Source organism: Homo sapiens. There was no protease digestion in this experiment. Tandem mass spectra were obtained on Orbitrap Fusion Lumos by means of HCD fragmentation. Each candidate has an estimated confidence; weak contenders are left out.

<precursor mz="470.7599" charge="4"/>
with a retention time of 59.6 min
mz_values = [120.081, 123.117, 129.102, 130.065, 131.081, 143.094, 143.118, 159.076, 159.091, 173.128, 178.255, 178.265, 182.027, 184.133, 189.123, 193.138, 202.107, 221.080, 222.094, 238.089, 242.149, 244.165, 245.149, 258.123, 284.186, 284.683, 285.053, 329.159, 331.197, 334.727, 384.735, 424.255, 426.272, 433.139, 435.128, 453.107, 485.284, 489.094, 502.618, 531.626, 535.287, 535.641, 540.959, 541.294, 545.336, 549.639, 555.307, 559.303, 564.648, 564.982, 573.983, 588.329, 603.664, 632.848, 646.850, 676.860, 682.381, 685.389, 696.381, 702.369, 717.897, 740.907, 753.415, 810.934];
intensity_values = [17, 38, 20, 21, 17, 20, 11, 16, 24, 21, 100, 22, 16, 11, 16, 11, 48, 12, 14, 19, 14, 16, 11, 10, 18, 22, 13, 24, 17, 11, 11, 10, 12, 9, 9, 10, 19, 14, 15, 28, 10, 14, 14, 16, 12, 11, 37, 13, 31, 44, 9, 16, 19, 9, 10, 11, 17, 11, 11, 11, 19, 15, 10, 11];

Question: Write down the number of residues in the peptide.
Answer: 17 residues.

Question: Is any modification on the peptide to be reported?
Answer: Modifications to report: none.

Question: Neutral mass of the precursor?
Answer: The calculation (m/z − 1.00728) × 4 returns 1879.010 Da.

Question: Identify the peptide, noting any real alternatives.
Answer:
1. ASLQKFGERAFKAWAVA (confident)

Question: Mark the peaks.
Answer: 189.123 (y(2)) | 676.860 (y(12)++) | 740.907 (y(13)++) | 603.664 (y(16)+++) | 159.076 (b(2)) | 682.381 (b(12)++) | 717.897 (b(13)++) | 810.934 (b(14)++) | 540.959 (b(14)+++) | 242.149 (y(3)-H2O) | 131.081 (a(2)) | 244.165 (a(3)) | 329.159 (int AWA) | 120.081 (immonium F) | 159.091 (immonium W) | 541.294 (b(14)+++ isotope)

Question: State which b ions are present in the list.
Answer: b2, b12, b13 and b14.